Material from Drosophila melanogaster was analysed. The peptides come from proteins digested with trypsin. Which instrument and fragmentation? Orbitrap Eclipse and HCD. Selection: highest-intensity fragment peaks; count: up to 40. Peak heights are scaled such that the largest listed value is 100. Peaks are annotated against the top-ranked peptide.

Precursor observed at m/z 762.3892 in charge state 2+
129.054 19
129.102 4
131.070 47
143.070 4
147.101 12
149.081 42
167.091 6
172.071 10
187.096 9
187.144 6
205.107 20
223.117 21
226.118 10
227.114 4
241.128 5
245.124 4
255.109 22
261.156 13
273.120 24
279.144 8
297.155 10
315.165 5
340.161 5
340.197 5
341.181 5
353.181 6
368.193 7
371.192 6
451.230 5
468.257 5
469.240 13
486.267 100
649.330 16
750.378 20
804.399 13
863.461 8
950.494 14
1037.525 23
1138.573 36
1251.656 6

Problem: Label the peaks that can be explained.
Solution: 261.156 = y2; 486.267 = y4; 649.330 = y5; 750.378 = y6; 863.461 = y7; 950.494 = y8; 1037.525 = y9; 1138.573 = y10; 1251.656 = y11; 172.071 = b2; 273.120 = b3; 129.102 = y1-18; 468.257 = y4-18; 255.109 = b3-18; 368.193 = b4-18; 469.240 = b5-18; 245.124 = a3; 226.118 = internal PQ; 340.161 = internal PQN

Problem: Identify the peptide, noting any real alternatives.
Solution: GNTLTSSITYPQNK
Confidence in the match: high

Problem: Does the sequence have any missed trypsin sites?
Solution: Missed cleavages: none.

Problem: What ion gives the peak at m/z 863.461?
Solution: m/z 863.461 is labelled y7, which refers to the last 7 residues (ITYPQNK), charge 1+.

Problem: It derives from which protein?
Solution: Chorion protein S38 (Cp38, P07183), residues 103 to 116.